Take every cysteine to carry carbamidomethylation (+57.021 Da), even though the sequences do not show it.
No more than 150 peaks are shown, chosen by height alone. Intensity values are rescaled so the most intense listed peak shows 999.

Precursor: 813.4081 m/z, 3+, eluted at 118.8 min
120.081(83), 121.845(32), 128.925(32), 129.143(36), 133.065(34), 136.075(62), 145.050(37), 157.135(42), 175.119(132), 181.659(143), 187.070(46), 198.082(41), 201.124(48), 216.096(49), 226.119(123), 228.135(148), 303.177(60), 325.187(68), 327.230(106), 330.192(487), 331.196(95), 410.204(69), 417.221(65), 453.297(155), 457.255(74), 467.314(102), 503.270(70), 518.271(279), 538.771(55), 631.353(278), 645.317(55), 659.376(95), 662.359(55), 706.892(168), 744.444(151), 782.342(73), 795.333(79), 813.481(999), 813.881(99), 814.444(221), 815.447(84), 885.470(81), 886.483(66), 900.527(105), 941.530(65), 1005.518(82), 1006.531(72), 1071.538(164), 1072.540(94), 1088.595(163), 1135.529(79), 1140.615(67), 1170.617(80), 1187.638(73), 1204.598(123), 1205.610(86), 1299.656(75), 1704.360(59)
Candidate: SAGPPPVVDADEVGAANM[Oxidation]ILTNGAR
Reliability: 99%
Monoisotopic mass: 2437.1907 Da
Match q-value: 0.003
Organism: Mycobacterium tuberculosis
Marked peaks: 518.271 [y5], 631.353 [y6], 744.444 [y7], 228.135 [internal-VGA], 175.119 [y1], 226.119 [internal-AGP], 1204.598 [y12], 1205.610 [y12 M+1], 1005.518 [y9], 1135.529 [b12], 503.270 [y9++], 410.204 [b5], 1140.615 [y12-CH4SO], 417.221 [y4], 303.177 [y3], 538.771 [y10++], 216.096 [b3]

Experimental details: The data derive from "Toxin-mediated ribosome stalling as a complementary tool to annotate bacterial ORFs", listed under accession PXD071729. This one is from Mycobacterium tuberculosis H37Rv. The digest was prepared with trypsin. Run on Orbitrap Eclipse.